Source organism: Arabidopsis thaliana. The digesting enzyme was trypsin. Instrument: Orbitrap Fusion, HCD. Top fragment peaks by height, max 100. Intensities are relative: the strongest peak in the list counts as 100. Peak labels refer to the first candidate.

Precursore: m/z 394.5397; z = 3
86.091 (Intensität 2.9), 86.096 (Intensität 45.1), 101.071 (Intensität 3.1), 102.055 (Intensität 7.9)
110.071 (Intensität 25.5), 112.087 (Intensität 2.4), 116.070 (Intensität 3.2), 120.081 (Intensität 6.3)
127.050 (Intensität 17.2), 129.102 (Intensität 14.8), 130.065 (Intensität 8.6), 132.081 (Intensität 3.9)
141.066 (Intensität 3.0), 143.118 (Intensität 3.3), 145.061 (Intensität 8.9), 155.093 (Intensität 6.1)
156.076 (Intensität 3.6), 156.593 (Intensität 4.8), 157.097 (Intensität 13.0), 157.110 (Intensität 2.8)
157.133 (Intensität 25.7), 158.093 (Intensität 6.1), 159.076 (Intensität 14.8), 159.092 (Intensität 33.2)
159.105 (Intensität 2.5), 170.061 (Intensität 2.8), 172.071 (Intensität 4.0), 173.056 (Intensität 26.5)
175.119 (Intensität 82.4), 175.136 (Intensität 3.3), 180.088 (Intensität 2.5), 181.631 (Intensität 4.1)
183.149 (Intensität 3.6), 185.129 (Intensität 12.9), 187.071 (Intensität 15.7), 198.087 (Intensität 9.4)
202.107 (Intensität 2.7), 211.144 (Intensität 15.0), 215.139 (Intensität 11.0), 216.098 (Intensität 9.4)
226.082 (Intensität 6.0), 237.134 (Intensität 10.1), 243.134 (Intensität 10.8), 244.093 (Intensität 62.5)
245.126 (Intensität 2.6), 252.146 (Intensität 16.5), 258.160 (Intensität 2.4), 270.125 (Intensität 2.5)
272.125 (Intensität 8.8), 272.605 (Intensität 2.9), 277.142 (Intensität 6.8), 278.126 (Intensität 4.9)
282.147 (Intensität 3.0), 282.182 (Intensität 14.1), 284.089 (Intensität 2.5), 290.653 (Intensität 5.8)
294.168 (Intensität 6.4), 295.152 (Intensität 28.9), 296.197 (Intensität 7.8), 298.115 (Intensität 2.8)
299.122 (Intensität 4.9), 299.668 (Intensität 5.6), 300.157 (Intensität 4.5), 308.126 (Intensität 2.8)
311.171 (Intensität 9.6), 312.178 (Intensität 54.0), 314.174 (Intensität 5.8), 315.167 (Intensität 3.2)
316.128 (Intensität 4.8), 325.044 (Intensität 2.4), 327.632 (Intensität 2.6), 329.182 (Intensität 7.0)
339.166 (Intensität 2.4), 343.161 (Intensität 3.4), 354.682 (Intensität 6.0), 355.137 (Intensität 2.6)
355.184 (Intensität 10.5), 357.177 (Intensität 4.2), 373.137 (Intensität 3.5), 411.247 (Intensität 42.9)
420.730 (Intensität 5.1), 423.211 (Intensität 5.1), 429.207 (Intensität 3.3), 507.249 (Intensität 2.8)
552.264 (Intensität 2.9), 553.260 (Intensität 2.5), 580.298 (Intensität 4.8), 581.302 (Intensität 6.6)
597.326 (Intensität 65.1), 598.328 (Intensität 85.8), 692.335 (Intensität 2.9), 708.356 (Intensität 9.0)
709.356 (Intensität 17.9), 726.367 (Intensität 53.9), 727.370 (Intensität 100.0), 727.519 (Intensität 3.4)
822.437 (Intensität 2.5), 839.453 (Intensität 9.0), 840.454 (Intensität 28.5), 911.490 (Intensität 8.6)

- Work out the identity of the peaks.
  175.12 y1 +R, 312.18 y2 +H, 156.59 y2²⁺, 411.25 y3 +V, 597.33 y4 +W, 726.37 y5 +E, 839.45 y6 +L, 157.10 b2 +VG, 272.13 b3 +D, 343.16 b4 +A, 157.11 y1-H2O, 158.09 y1-NH3, 294.17 y2-H2O, 295.15 y2-NH3, 580.30 y4-NH3, 290.65 y4-NH3²⁺, 708.36 y5-H2O, 354.68 y5-H2O²⁺, 129.10 a2, 315.17 a4, 145.06 internal-GD-CO, 157.13 internal-AL-CO, 159.08 internal-DA-CO, 173.06 internal-GD, 185.13 internal-AL, 187.07 internal-DA, 215.14 internal-LE-CO, 237.13 internal-VH, 243.13 internal-LE, 244.09 internal-GDA, 300.16 internal-DAL, 316.13 internal-EW, 357.18 internal-GDAL, 423.21 internal-WVH, 86.10 immonium L/I, 102.06 immonium E, 110.07 immonium H, 112.09 immonium R-NH3, 159.09 immonium W

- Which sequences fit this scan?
  VGDALEWVHR
ID confidence: near certain, 99%

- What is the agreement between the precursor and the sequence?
  The theoretical value, m/z 394.5402, yields a relative error of -1.4 ppm.

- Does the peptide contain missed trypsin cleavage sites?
  No, none.

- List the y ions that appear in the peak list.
  y1, y2, y3, y4, y5 and y6.